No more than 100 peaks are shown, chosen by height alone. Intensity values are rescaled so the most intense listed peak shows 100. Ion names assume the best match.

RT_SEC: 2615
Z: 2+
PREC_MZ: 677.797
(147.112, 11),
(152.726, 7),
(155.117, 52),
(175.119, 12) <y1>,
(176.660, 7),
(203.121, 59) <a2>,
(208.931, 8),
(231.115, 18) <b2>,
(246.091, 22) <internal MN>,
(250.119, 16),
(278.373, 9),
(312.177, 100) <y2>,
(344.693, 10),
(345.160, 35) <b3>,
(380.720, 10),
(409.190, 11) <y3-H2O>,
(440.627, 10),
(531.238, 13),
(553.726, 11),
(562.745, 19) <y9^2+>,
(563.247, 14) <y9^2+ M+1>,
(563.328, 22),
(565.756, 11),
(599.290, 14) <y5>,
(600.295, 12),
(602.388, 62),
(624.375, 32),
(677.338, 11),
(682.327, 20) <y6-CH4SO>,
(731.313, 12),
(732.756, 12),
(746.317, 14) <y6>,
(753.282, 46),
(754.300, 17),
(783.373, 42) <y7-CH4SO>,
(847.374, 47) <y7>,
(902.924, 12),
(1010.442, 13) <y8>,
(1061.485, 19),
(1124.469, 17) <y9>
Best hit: VMNYTM[Oxidation]TADHR - 99%
Modifications: oxidation on M6
Molecular formula: C55H87N17O19S2
Calculated monoisotopic mass: 1353.5806 Da
Share of listed intensity explained: 52%
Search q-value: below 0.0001
Measured neutral mass: 1353.579 Da
Order taken from the database: V1-M2, T7-D9

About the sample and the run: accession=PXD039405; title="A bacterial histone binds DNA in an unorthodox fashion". Whole cell extracts or sucrose-gradient fractions digested with LysC/trypsin (iST PreOmics kit); nano-LC C18 with DMSO/formic acid gradients; data-dependent positive mode on Q Exactive (HCD) or LTQ Orbitrap Velos (CID); MaxQuant label-free quantification. Experimental condition: organism: Bdellovibrio bacteriovorus; material: cells; extract: whole cell extract; method: Q Exactive, HCD, 120 min gradient. Cleaved with trypsin. Fragmentation mode: HCD.